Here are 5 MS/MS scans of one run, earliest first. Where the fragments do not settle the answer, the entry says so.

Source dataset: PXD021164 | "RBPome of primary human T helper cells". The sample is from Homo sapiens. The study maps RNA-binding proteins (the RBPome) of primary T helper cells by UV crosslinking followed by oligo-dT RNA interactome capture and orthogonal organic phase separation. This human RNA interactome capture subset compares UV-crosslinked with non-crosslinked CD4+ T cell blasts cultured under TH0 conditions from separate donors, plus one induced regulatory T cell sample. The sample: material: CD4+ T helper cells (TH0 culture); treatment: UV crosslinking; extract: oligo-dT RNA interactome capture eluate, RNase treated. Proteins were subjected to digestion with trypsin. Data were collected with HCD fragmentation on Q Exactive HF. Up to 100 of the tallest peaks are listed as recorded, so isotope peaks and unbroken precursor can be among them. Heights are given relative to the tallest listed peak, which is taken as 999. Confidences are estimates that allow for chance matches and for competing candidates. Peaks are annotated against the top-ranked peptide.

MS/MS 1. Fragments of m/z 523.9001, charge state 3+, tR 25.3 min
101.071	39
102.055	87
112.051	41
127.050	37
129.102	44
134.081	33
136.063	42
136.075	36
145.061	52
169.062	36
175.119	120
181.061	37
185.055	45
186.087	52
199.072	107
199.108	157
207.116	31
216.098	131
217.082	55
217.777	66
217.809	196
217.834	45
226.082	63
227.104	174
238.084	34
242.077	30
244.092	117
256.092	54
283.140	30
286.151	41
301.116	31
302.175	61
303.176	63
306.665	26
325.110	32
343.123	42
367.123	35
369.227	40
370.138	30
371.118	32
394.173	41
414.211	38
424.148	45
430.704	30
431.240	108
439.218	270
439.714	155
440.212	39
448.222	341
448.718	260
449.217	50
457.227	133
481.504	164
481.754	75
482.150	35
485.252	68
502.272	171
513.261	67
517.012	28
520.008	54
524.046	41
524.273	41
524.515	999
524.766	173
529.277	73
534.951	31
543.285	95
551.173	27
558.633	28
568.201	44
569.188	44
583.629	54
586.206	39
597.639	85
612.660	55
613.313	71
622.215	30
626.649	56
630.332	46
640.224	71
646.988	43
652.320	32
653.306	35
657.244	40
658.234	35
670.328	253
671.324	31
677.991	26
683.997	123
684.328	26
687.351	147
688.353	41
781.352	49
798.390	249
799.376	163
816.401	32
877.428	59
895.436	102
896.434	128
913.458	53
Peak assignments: 101.071 Imm-Q, 102.055 Imm-E, 127.050 internal GS-H2O, 145.061 internal GS, 175.119 y1, 181.061 internal SE(-h2o)-H2O, 186.087 internal GQ, 199.072 internal SE(-h2o), 199.108 internal PE-CO, 216.098 a2, 226.082 b2-H2O, 227.104 internal PE, 238.084 internal GSE(-h2o)-H2O, 244.092 b2, 256.092 internal GSE(-h2o), 286.151 y2-NH3, 301.116 b3, 303.176 y2, 343.123 internal GSE(-h2o)S, 370.138 b4-H2O, 371.118 b4-NH3, 414.211 y3-NH3, 431.240 y3, 448.222 y8-H2O^2+, 448.718 y8-NH3^2+, 449.217 y8-NH3^2+ isotope, 457.227 y8^2+, 482.150 b5-NH3, 485.252 y4-NH3, 502.272 y4, 568.201 b6-H2O, 569.188 b6-NH3, 586.206 b6, 613.313 y5-NH3, 630.332 y5, 640.224 b7-NH3, 657.244 b7, 670.328 y6-NH3, 687.351 y6, 688.353 y6 isotope, 798.390 y7-H2O, 799.376 y7-NH3, 816.401 y7, 895.436 y8-H2O, 913.458 y8
Best candidate: NEGSE(-h2o)SAPEGQAQQR
Confidence: 35%
Other candidates: NEGS(-h2o)ESAPEGQAQQR (confidence 20%); NEGSESAPE(-h2o)GQAQQR (confidence 15%); NEGSES(-h2o)APEGQAQQR (confidence 15%); something unlisted (confidence 15%)
Localization is not certain.
Organism: Homo sapiens

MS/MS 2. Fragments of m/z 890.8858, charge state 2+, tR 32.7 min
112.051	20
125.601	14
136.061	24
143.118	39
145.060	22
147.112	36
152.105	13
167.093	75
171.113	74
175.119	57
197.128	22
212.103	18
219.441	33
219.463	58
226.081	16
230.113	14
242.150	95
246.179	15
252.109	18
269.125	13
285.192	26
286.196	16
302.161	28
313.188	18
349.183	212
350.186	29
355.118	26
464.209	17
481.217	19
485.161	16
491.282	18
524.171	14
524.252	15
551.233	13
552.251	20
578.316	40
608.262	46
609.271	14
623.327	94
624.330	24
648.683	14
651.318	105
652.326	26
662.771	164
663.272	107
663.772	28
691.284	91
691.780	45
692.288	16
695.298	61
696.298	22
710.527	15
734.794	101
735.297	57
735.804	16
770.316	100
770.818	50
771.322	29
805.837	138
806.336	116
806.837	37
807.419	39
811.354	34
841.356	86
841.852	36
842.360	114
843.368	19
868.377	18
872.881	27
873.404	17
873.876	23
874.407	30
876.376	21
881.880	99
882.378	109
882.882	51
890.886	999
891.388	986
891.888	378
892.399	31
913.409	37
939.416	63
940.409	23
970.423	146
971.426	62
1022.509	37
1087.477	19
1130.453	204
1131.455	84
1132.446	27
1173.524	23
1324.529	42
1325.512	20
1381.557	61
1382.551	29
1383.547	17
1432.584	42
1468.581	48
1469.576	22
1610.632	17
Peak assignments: 143.118 a2, 145.060 internal SG, 171.113 b2, 175.119 y1, 212.103 internal AAS-H2O, 230.113 internal AAS, 242.150 b3, 252.109 internal GH(cam), 285.192 a4, 313.188 b4, 349.183 y3, 350.186 y3 isotope, 355.118 internal H(cam)C(cam), 464.209 y4, 551.233 y5, 608.262 y6, 609.271 y6 isotope, 623.327 a7, 624.330 a7 isotope, 651.318 b7, 652.326 b7 isotope, 662.771 y12^2+, 663.272 y12^2+ isotope, 663.772 y12^2+ 2nd isotope, 691.284 y13^2+, 691.780 y13^2+ isotope, 692.288 y13^2+ 2nd isotope, 695.298 y7, 696.298 y7 isotope, 734.794 y14^2+, 735.297 y14^2+ isotope, 735.804 y14^2+ 2nd isotope, 770.316 y15^2+, 770.818 y15^2+ isotope, 771.322 y15^2+ 2nd isotope, 805.837 y16^2+, 806.336 y16^2+ isotope, 806.837 y16^2+ 2nd isotope, 811.354 b8, 841.356 y17^2+, 841.852 y17^2+ isotope, 842.360 y8, 843.368 y8 isotope, 868.377 b9, 881.880 precursor-H2O^2+, 882.378 precursor-H2O^2+ isotope, 882.882 precursor-H2O^2+ 2nd isotope, 890.886 precursor^2+, 891.388 precursor^2+ isotope, 891.888 precursor^2+ 2nd isotope, 913.409 y9, 939.416 b10, 970.423 y10, 971.426 y10 isotope, 1130.453 y11, 1131.455 y11 isotope, 1173.524 b12, 1324.529 y12, 1381.557 y13, 1382.551 y13 isotope, 1383.547 y13 2nd isotope, 1432.584 b15, 1468.581 y14, 1469.576 y14 isotope, 1610.632 y16
Best candidate: VAAASGH(cam)C(cam)GAFSGSDSSR
Confidence: 90%
Mods: carbamidomethylation on H7 and carbamidomethylation on C8 | Calculated monoisotopic mass: 1779.7595 Da | Cleavages seen: 16 of 17 | Organism: Homo sapiens | Residues the ladder does not order: none

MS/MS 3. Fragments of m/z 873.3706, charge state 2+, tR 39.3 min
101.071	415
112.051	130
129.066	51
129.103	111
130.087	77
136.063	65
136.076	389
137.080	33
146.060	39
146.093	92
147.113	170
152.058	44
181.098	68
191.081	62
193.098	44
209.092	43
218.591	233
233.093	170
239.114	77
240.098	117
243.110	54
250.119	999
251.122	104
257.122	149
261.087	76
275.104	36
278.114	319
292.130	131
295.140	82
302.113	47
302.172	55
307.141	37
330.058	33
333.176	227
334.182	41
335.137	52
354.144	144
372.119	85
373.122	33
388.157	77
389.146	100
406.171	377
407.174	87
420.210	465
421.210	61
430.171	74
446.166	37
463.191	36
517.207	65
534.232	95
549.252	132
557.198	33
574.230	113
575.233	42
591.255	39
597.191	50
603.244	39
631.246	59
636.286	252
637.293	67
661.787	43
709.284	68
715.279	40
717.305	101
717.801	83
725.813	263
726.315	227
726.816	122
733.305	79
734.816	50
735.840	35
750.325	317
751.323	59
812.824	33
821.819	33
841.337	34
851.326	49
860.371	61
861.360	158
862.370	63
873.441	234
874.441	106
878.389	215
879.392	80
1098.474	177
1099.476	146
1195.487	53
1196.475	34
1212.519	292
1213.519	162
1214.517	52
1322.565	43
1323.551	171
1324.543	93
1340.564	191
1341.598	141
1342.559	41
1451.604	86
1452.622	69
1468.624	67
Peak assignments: nothing assigned
Best candidate: unidentified

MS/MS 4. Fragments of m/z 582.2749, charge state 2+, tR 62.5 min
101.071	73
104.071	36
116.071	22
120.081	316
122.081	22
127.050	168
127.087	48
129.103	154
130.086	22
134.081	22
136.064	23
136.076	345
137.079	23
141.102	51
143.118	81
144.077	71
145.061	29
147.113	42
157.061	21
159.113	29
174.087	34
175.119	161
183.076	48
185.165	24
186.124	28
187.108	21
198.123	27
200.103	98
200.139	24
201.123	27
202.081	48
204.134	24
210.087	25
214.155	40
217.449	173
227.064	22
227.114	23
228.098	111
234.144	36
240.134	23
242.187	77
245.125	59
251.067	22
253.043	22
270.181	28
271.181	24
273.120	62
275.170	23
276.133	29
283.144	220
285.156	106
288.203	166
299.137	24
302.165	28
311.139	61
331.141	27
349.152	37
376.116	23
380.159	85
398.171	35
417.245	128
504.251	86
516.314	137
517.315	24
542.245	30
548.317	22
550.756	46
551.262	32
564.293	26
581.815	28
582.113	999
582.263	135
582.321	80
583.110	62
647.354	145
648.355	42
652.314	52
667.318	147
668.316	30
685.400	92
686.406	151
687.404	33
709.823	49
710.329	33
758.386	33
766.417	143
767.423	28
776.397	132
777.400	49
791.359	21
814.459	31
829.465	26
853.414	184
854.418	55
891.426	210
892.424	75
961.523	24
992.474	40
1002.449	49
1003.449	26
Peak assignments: 144.077 a1, 175.119 y1, 245.125 a2, 273.120 b2, 288.203 y2, 376.116 internal DEM, 417.245 y3, 516.314 y4, 517.315 y4 isotope, 647.354 y5, 648.355 y5 isotope, 758.386 y6-H2O, 776.397 y6, 777.400 y6 isotope, 891.426 y7, 892.424 y7 isotope, 992.474 y8
Best candidate: (cam)-NTDEMVELR
Confidence: 90%
Mods: carbamidomethylation on the N-terminus | Calculated monoisotopic mass: 1162.5288 Da | Cleavages seen: 8 of 8 | Organism: Homo sapiens | Residues the ladder does not order: none

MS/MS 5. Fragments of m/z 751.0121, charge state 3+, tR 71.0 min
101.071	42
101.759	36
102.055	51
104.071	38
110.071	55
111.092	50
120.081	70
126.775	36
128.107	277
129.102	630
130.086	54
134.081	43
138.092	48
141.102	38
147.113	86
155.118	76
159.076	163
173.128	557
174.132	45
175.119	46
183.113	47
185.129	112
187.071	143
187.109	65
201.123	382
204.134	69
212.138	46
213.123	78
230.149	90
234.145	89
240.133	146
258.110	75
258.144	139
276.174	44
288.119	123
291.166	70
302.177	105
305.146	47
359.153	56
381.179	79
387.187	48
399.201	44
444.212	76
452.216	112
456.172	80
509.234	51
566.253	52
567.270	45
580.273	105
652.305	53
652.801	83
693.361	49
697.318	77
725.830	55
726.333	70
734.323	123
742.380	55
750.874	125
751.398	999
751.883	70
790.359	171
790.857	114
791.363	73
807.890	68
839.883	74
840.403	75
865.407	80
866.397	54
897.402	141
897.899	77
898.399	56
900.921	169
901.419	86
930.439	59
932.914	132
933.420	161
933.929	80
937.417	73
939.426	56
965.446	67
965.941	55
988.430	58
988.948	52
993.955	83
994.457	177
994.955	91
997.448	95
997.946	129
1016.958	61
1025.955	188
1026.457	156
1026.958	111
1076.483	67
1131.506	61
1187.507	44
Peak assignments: 102.055 Imm-E, 110.071 Imm-H, 120.081 Imm-F, 129.102 y1-H2O, 130.086 y1-NH3, 147.113 y1, 159.076 internal TG, 173.128 a2, 174.132 a2 isotope, 183.113 b2-H2O, 187.071 internal GE, 201.123 b2, 230.149 a3, 234.145 y2, 240.133 b3-H2O, 258.110 internal GEA, 258.144 b3, 288.119 internal TGE, 359.153 internal TGEA, 381.179 y3, 387.187 b4, 452.216 y4, 566.253 y10^2+, 652.305 y12^2+, 652.801 y12^2+ isotope, 693.361 y7, 725.830 y13^2+, 726.333 y13^2+ isotope, 790.359 y14^2+, 790.857 y14^2+ isotope, 791.363 y14^2+ 2nd isotope, 807.890 y15-CH4SO^2+, 839.883 y15^2+, 865.407 y8, 897.402 y16^2+, 897.899 y16^2+ isotope, 898.399 y16^2+ 2nd isotope, 900.921 y17-CH4SO^2+, 901.419 y17-CH4SO^2+ isotope, 932.914 y17^2+, 933.420 y17^2+ isotope, 933.929 y17^2+ 2nd isotope, 965.446 y18-CH4SO^2+, 965.941 y18-CH4SO^2+ isotope, 988.430 y18-H2O^2+, 988.948 y18-NH3^2+, 993.955 y19-CH4SO^2+, 994.457 y9, 997.448 y18^2+, 997.946 y18^2+ isotope, 1016.958 y19-H2O^2+, 1025.955 y19^2+, 1026.457 y19^2+ isotope, 1026.958 y19^2+ 2nd isotope, 1076.483 y20^2+, 1131.506 y10
Best candidate: VTGEADVEFATHED(cam)AVAAM(ox)SK
Confidence: 65%
Other candidates: something unlisted (confidence 35%)